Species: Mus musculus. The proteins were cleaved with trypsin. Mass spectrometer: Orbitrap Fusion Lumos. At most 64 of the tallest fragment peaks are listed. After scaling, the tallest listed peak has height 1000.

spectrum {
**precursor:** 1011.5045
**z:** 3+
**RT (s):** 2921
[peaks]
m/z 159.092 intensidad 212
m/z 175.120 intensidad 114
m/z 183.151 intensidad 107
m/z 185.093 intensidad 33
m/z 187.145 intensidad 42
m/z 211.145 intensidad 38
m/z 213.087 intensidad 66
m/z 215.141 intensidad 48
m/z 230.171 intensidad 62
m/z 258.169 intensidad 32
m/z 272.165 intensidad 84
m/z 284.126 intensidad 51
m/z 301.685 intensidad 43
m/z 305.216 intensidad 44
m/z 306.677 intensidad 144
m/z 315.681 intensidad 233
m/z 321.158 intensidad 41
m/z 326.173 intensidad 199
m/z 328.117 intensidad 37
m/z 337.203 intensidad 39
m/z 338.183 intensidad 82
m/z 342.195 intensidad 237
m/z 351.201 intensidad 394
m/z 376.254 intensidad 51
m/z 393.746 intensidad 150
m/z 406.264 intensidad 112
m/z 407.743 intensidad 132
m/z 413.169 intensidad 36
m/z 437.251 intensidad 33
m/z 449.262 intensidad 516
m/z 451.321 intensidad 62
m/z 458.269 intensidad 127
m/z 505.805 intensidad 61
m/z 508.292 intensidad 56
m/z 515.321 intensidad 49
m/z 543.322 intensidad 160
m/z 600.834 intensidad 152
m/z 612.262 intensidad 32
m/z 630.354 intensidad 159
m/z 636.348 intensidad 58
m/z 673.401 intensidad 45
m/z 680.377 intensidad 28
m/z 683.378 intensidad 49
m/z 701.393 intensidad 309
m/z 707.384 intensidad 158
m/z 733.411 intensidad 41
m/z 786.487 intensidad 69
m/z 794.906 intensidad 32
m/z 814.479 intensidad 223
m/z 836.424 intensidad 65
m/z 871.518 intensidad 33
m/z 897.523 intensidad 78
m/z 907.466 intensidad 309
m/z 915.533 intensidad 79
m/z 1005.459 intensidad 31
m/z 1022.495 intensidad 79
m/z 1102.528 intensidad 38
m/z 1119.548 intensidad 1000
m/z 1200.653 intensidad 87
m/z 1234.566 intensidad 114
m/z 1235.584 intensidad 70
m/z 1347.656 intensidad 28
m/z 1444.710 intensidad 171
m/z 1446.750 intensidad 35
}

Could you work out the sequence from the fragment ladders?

Precursor: m/z 1011.5045; charge: 3+; neutral mass: 3031.492 Da.

y ladder, starting at 19.018 for water plus a proton, read from the C-terminus:
y1 175.120: +156.102 = R
y2 338.183: +163.063 = Y
y3 437.251: +99.068 = V
y4 508.292: +71.041 = A
y5 636.348: +128.056 = Q
y6 707.384: +71.036 = A
y7 836.424: +129.040 = E
y8 907.466: +71.042 = A
y9 1022.495: +115.029 = D
y10 1119.548: +97.053 = P
y11 1234.566: +115.018 = D
y12 1347.656: +113.090 = L/I
y13 1444.710: +97.054 = P
End of the y ladder to MH+: 1587.79 = an unread stretch

In the b series, reading runs from the N-terminus and begins at a proton (1.007):
b1 406.264: +405.257 = T with the terminal +304.21
b2 543.322: +137.058 = H
b3 630.354: +87.032 = S
b4 701.393: +71.039 = A
b5 814.479: +113.086 = L/I
b6 915.533: +101.054 = T
b ion 1200.653: +285.120 = an unread stretch

b 1200.653 plus y 1444.710 differs from the neutral mass plus two protons by 388.14 = an unread stretch

Reading, N- to C-terminus: (tmtpro)-THSALT<gap 285.120><gap 388.14>PLDPDAEAQAVYR (unresolved stretches are given as masses). L is written for L/I.

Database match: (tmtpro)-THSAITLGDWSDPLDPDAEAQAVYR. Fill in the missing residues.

LGD accounts for the 285.120 gap (calc. 285.132).
WSD accounts for the 388.14 gap (calc. 388.138).
Its calculated mass is 3031.485 Da, and the precursor gives 3031.492.

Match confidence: 0.99
Peak annotations:
mz,ion
159.092,imm W
175.120,y1+
183.151,internal PL-CO
185.093,internal DP-CO
187.145,internal IT-CO
211.145,internal PL
213.087,internal DP
215.141,internal IT
272.165,b2++
284.126,internal PDA
305.216,intact tag
306.677,b3-H2O++
315.681,b3++
321.158,y2-NH3+
326.173,internal DPL
328.117,internal DPD
338.183,y2+
342.195,b4-H2O++
351.201,b4++
406.264,b1+
407.743,b5++
413.169,internal PDAE
437.251,y3+
449.262,b6-H2O++
458.269,b6++
505.805,b7-H2O++
508.292,y4+
515.321,a2+
543.322,b2+
600.834,b9++
612.262,internal PDAEAQ
630.354,b3+
636.348,y5+
673.401,a4+
683.378,b4-H2O+
701.393,b4+
707.384,y6+
786.487,a5+
794.906,b12++
814.479,b5+
836.424,y7+
897.523,b6-H2O+
907.466,y8+
915.533,b6+
1005.459,y9-NH3+
1022.495,y9+
1102.528,y10-NH3+
1119.548,y10+
1200.653,b9+
1234.566,y11+
1347.656,y12+
1444.710,y13+